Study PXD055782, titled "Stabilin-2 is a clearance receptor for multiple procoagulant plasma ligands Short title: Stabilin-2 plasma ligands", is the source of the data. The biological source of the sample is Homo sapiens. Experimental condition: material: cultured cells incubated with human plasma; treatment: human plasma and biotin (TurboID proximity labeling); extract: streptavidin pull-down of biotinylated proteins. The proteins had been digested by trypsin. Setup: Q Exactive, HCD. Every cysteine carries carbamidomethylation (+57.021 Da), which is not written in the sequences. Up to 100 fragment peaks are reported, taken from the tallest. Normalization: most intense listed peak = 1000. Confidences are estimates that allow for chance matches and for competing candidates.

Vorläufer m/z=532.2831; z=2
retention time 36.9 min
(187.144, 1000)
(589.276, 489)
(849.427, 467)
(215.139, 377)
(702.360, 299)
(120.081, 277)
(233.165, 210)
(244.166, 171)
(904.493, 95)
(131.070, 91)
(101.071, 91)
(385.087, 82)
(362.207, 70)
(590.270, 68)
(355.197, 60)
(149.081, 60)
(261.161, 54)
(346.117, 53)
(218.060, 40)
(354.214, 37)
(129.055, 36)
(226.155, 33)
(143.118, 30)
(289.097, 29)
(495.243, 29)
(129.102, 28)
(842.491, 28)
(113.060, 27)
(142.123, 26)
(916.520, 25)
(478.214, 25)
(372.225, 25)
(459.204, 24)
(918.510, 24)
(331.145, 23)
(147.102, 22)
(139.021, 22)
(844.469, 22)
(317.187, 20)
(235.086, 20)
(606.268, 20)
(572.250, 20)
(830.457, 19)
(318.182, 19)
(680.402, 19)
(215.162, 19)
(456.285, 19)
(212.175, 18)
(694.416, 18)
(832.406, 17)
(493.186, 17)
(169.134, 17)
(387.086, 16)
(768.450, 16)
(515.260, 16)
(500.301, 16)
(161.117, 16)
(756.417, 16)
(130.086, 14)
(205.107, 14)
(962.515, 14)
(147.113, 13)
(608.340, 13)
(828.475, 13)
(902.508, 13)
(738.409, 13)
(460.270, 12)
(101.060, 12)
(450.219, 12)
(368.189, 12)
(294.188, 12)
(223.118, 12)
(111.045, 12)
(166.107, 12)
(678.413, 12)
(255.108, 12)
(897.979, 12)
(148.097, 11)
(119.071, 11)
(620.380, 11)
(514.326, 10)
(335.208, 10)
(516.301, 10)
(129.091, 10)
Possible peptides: {"TLFIGCQPK": 0.99}
Mods: only the fixed ones
Calculated monoisotopic mass: 1062.5532 Da
Source protein: Stabilin-2 (STAB2, Q8WWQ8)
Measured neutral mass: 1062.552 Da
Order not shown by the fragments: G5-C6
Identified fragments:
- y_1, 147.113
- y_2, 244.166
- y_3, 372.225
- y_5, 589.276
- y_6, 702.360
- y_7, 849.427
- y_8, 962.515
- b_2, 215.139
- b_3, 362.207
- y_1-H2O, 129.102
- y_1-NH3, 130.086
- y_2-H2O, 226.155
- y_3-H2O, 354.214
- y_3-NH3, 355.197
- y_5-NH3, 572.250
- y_7-NH3, 832.406
- a_2, 187.144
- int. GC, 218.060
- int. LF-CO, 233.165
- int. LF, 261.161
- int. CQ, 289.097
- int. FIG, 318.182
- int. IGC, 331.145
- int. GCQ, 346.117
- int. IGCQ, 459.204
- int. FIGC, 478.214
- imm Q, 101.071
- imm F, 120.081